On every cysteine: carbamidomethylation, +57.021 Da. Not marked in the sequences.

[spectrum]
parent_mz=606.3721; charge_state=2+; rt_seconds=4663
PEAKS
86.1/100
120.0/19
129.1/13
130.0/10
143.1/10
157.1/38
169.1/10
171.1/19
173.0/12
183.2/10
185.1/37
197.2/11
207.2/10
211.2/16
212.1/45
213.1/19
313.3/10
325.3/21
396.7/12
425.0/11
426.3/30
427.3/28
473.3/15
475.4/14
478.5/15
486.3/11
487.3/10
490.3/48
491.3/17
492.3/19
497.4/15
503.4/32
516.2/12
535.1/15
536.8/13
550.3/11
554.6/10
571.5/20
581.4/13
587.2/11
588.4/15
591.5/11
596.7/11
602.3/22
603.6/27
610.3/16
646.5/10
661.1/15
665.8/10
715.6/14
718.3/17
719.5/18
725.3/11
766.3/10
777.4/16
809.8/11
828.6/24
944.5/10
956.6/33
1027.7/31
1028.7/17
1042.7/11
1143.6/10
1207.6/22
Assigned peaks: 86.1 -> immonium L/I; 129.1 -> y1-H2O; 157.1 -> a2; 185.1 -> b2; 313.3 -> b4; 486.3 -> y5-NH3; 497.4 -> b6; 503.4 -> y5; 602.3 -> y6; 610.3 -> b7; 715.6 -> y7; 828.6 -> y8; 956.6 -> y10; 1027.7 -> y11; 1028.7 -> y11 iso1
Top hit: ALAGALLVGALDK [0.99]
Modifications: none
Elemental formula: C55H98N14O16
Explained intensity: 35%
Bonds covered: 7 of 12
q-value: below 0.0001
Organism: Toxoplasma gondii
Neutral mass: 1210.730 Da

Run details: Species of origin: Toxoplasma gondii. Isolated conoid preparation run on 12% Bis-Tris SDS-PAGE, lanes cut into three sections and pooled, in-gel trypsin digestion; 2 h gradient on C18 CSH nanocolumn, Orbitrap Eclipse OT-IT-HCD. The digest was prepared with trypsin. Instrument of acquisition: Orbitrap Eclipse. Low-resolution MS/MS; allow 0.5 m/z on fragment masses.